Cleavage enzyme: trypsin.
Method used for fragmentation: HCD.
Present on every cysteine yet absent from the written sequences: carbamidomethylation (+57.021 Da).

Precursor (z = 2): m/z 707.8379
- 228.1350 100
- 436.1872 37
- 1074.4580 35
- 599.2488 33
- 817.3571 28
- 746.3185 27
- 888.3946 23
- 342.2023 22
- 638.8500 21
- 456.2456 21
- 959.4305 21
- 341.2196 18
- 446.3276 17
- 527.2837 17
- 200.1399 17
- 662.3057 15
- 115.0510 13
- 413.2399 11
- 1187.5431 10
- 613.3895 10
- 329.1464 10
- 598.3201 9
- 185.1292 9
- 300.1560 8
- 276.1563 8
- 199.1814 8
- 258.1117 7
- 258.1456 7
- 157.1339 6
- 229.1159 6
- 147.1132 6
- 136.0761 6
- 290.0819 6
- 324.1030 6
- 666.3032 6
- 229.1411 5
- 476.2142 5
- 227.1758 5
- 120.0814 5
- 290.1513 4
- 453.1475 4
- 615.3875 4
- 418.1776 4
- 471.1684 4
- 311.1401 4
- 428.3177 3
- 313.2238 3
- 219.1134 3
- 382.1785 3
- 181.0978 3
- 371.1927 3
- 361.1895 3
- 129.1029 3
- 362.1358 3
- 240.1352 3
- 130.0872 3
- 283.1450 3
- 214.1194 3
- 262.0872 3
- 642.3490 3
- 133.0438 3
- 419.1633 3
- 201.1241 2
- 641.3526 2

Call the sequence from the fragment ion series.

The precursor appears at m/z 707.8379 with charge 2+; its neutral mass is 1413.661 Da.

y series, read from the C-terminus, beginning at water plus a proton (19.018):
y1 147.1132: +128.0954 = K
y2 276.1563: +129.0431 = E
y3 436.1872: +160.0309 = C(+57.02)
y4 599.2488: +163.0616 = Y
y5 746.3185: +147.0697 = F
y6 817.3571: +71.0386 = A
y7 888.3946: +71.0375 = A
y8 959.4305: +71.0359 = A
y9 1074.4580: +115.0275 = D
y10 1187.5431: +113.0851 = L/I
Subtract the last y ion from the whole peptide (MH+): 227.13 = a mass that would fit A + R, or L/I + N, or Q + V

b ions, from the N-terminus, starting at a proton (1.007):
b(n) 115.0510: +114.0437 = possibly N, or G + G
b(n) 228.1350: +113.0840 = L/I
b(n) 341.2196: +113.0846 = L/I
b(n) 456.2456: +115.0260 = D
b(n) 527.2837: +71.0381 = A
b(n) 598.3201: +71.0364 = A

Putting the steps together: <gap 114.0437>LLDAAAFYCEK. This is not a full sequence. L is written for L/I.

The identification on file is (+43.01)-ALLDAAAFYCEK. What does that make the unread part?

114.0437 Da is (+43.01)-A, whose residues add up to 114.043.
Peptide mass: 1413.660 Da (calculated).

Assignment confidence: 99%
Annotated peaks: 115.0510 [b1], 120.0814 [immonium F], 129.1029 [y1-H2O], 130.0872 [y1-NH3], 133.0438 [immonium C(cam)], 136.0761 [immonium Y], 147.1132 [y1], 199.1814 [internal LL-CO], 200.1399 [a2], 214.1194 [internal AAA], 219.1134 [internal AF], 227.1758 [internal LL], 228.1350 [b2], 229.1411 [b2 13C], 258.1456 [y2-H2O], 262.0872 [internal CE-CO], 276.1563 [y2], 283.1450 [internal FY-CO], 290.0819 [internal CE], 290.1513 [internal AAF], 300.1560 [internal LDA], 311.1401 [internal FY], 313.2238 [a3], 324.1030 [internal YC], 329.1464 [internal DAAA], 341.2196 [b3], 342.2023 [internal LLD], 361.1895 [internal AAAF], 371.1927 [internal LDAA], 382.1785 [internal AFY], 413.2399 [internal LLDA], 418.1776 [y3-H2O], 419.1633 [y3-NH3], 436.1872 [y3], 453.1475 [internal YCE], 456.2456 [b4], 471.1684 [internal FYC], 527.2837 [b5], 598.3201 [b6], 599.2488 [y4], 746.3185 [y5], 817.3571 [y6], 888.3946 [y7], 959.4305 [y8], 1074.4580 [y9], 1187.5431 [y10]